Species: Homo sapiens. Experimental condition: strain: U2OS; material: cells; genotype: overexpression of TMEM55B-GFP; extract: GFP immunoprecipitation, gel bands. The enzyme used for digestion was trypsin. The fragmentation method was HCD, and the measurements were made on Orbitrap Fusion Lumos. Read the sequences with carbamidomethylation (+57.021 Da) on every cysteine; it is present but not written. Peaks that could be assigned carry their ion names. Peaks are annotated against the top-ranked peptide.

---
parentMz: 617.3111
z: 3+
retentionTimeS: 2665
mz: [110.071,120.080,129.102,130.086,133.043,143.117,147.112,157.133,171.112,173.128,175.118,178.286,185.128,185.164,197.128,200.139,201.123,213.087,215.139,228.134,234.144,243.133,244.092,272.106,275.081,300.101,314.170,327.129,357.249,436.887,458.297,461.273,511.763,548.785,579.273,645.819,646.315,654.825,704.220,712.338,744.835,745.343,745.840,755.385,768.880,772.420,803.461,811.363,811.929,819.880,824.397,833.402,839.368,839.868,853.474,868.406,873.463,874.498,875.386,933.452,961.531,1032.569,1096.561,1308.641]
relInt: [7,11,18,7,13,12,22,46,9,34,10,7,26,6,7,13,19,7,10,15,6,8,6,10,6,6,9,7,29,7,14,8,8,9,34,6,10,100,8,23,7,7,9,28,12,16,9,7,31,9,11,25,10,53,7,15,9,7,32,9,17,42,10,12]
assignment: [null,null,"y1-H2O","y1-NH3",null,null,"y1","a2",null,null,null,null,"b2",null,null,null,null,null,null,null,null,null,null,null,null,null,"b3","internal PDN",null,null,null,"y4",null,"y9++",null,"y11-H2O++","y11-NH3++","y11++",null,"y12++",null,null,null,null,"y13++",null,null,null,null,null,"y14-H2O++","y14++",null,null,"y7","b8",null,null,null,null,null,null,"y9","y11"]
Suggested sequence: ALELDPDNETYKSNLK (prob. 99%)
Molecular formula: C80H128N20O30 | Calculated monoisotopic mass: 1848.9105 Da | Precursor mass error: +0.5 ppm | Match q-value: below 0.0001 | Species: Homo sapiens | Order not fixed by the main ion series: A1-L2, P6-D7, T10-K12, S13-L15